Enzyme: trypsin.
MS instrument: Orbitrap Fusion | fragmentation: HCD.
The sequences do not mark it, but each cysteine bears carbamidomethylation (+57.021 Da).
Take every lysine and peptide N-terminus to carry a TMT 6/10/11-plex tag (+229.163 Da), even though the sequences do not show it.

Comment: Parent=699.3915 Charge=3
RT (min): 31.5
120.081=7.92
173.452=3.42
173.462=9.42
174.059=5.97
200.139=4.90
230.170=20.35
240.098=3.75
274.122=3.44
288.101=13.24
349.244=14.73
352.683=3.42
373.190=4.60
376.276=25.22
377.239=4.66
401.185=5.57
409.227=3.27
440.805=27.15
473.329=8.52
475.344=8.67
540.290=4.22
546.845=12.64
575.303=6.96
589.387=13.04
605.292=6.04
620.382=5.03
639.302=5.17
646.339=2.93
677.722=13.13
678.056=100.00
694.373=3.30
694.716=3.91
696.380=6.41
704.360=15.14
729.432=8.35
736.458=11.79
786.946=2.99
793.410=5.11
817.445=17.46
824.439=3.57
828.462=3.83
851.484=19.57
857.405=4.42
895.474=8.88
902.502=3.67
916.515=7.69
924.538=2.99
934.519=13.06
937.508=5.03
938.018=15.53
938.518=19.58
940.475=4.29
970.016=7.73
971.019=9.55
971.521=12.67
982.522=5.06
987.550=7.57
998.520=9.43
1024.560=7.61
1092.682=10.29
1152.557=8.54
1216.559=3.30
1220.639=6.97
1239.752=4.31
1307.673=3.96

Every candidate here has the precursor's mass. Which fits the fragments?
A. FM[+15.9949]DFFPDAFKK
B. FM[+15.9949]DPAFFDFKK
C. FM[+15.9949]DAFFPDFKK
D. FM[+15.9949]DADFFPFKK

Which one? C, FM[+15.9949]DAFFPDFKK.

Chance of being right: 99%
Fragment ions:
678.06 precursor-CH4SO³⁺
440.81 y3²⁺
376.28 y1
230.17 tag ion
349.24 a1
546.85 y5²⁺
1092.68 y5
1152.56 b8-CH4SO
729.43 y8²⁺
120.08 Imm-F
575.30 b3-CH4SO
639.30 b3
793.41 b5-CH4SO
620.38 y6²⁺
377.24 b1
857.41 b5
1239.75 y6
940.48 b6-CH4SO
1216.56 b8
786.95 y9²⁺
646.34 b4-CH4SO